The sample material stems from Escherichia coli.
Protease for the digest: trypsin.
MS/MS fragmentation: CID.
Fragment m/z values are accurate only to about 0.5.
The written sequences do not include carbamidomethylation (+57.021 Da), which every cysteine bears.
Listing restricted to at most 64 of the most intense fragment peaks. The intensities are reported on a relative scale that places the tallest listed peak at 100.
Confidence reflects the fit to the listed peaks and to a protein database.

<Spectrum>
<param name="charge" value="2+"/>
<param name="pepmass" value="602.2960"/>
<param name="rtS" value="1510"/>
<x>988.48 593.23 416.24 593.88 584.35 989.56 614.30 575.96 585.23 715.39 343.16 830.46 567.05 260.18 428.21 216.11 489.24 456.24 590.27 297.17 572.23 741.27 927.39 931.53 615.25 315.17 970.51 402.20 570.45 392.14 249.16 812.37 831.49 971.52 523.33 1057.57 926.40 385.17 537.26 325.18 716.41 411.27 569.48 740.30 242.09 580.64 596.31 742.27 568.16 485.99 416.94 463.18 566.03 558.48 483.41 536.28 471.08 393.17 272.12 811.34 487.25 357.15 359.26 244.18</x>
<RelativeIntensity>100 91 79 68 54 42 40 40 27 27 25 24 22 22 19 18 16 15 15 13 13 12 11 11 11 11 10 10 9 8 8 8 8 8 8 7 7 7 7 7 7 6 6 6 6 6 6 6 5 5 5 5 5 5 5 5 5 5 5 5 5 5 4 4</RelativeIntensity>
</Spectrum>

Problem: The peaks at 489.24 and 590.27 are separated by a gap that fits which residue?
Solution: The separation is 101.03, consistent with threonine (T) at residue mass 101.05.

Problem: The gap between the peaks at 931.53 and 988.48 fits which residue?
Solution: Gap 56.95: glycine (G), residue mass 57.02.

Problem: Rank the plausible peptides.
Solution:
1. SQGTDTPEQLK 99%

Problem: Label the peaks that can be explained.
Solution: y2+ (260.18); y5+ (614.30); y6+ (715.39); y7+ (830.46); y8+ (931.53); y9+ (988.48); b2+ (216.11); b5+ (489.24); b6+ (590.27); b10+ (1057.57); y5-H2O+ (596.31); y7-H2O+ (812.37); y9-H2O+ (970.51); b4-NH3+ (357.15); b6-H2O+ (572.23); b9-H2O+ (926.40); b9-NH3+ (927.39); parent-H2O++ (593.23); y5+ isotope (615.25); y6+ isotope (716.41); y7+ isotope (831.49); y9+ isotope (989.56)

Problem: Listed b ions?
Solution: b2, b5, b6 and b10.

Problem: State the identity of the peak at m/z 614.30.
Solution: At m/z 614.30: y5+, corresponding to the last 5 residues (PEQLK), charge 1+.

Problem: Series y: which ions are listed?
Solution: y2, y5, y6, y7, y8 and y9.

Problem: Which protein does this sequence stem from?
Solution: Phosphate acetyltransferase (pta, P0A9M8), residues 139 to 149.